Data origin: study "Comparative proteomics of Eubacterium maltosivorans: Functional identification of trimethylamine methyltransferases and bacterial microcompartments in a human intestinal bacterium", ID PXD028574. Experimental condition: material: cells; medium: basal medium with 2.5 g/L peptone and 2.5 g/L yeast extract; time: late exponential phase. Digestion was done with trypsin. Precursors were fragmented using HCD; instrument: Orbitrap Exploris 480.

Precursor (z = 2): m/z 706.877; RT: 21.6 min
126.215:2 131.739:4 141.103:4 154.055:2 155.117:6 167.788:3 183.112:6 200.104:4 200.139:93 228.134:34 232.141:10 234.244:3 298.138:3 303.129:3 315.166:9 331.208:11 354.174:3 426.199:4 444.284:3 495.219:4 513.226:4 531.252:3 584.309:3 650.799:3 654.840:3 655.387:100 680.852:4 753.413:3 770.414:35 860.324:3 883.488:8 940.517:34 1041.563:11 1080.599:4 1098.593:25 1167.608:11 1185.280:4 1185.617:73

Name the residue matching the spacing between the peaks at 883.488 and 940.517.
Here the gap is 57.029, a match for glycine (G) with its residue mass of 57.021.

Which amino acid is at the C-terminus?
The residue is arginine (R).

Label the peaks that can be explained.
| m/z | ion |
|---|---|
| 232.141 | y2 +GR |
| 331.208 | y3 +V |
| 655.387 | y6 +PNI |
| 770.414 | y7 +D |
| 883.488 | y8 +I |
| 940.517 | y9 +G |
| 1041.563 | y10 +T |
| 1098.593 | y11 +G |
| 1185.617 | y12 +S |
| 228.134 | b2 +NI |
| 315.166 | b3 +S |
| 1167.608 | y12-H2O |
| 584.309 | y12-H2O++ |
| 298.138 | b3-NH3 |
| 354.174 | b4-H2O |
| 513.226 | b6-NH3 |
| 200.139 | a2 |
| 303.129 | int SGTG |

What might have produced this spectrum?
NISGTGIDPNIVGR [0.99]

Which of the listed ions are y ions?
y2, y3, y6, y7, y8, y9, y10, y11 and y12.